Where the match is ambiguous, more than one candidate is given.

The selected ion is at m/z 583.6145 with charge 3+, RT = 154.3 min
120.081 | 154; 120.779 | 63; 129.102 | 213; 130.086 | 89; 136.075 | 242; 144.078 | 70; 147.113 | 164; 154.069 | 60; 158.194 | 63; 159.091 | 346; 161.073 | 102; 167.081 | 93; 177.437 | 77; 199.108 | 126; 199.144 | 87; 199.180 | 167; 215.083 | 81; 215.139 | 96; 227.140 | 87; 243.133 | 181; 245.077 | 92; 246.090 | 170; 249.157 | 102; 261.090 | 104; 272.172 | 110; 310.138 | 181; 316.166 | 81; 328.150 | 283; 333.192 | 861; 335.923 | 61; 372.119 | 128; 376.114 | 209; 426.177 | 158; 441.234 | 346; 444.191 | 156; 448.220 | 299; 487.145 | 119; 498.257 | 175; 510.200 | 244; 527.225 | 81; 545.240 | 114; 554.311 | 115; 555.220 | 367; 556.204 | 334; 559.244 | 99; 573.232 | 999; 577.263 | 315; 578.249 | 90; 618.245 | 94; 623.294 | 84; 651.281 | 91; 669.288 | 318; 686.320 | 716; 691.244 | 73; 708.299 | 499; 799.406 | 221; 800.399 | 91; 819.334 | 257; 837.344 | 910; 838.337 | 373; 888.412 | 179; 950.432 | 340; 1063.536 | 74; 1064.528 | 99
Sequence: (cam)-MGPTELLIEMEDWK (fair, 70%)
Neutral mass: 1747.822 Da
Fragment assignments:
  129.102 y1-18
  130.086 y1-17
  147.113 y1
  159.091 Imm-W
  161.073 a1
  199.108 int PT
  215.139 int EL-28
  243.133 int EL
  245.077 int ED
  246.090 b2
  261.090 int EM
  310.138 int PTE-18
  316.166 y2-17
  328.150 int PTE
  333.192 y2
  426.177 b4-18
  441.234 int PTEL
  444.191 b4
  448.220 y3
  545.240 a5
  555.220 b5-18
  559.244 y4-18
  573.232 b5
  577.263 y4
  686.320 b6
  708.299 y5
  799.406 b7
  819.334 y6-18
  837.344 y6
  950.432 y7

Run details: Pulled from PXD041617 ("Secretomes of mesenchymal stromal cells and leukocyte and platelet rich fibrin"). The sample analysed here came from Homo sapiens. Sample details: material: L-PRF conditioned medium; extract: conditioned medium, 3 kDa ultrafiltration. Protein cleavage by trypsin. Fragmentation was carried out by HCD, with LTQ Orbitrap Elite as the instrument.